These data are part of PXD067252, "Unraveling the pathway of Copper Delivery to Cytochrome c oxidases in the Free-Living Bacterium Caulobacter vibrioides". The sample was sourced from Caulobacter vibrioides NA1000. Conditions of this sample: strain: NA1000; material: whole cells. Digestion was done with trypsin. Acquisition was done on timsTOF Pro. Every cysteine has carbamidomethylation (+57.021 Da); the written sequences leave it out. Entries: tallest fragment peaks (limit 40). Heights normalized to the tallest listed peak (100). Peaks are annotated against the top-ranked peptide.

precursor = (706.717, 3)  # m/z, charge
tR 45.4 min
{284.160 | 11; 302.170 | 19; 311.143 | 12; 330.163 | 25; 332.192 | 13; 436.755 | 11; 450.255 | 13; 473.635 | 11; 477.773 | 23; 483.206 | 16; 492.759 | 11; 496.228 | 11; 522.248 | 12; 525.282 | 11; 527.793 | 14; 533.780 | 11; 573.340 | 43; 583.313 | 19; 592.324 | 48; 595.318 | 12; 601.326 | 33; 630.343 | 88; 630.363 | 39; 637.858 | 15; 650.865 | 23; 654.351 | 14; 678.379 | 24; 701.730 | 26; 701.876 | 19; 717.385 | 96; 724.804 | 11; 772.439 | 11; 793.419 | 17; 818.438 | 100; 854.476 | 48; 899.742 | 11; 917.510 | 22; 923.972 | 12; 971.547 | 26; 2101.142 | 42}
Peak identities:
284.160 → int. TVT-H2O
302.170 → int. TVT
450.255 → y9-H2O++
477.773 → b9-NH3++
527.793 → b10-H2O++
573.340 → y5
592.324 → b11-H2O++
601.326 → b11++
630.363 → y6
650.865 → b12++
654.351 → b6-H2O
717.385 → y7
793.419 → b16-NH3++
818.438 → y8
854.476 → b8-H2O
917.510 → y9
971.547 → b9
Likeliest peptide: KNQTVTVTVTEVTSGGIEVR
Certainty: 90%
Modifications: none | Chemical formula: C89H156N26O33 | Calculated mass: 2117.1328 Da | Explained intensity: 58% | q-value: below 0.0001 | Measured neutral mass: 2117.129 Da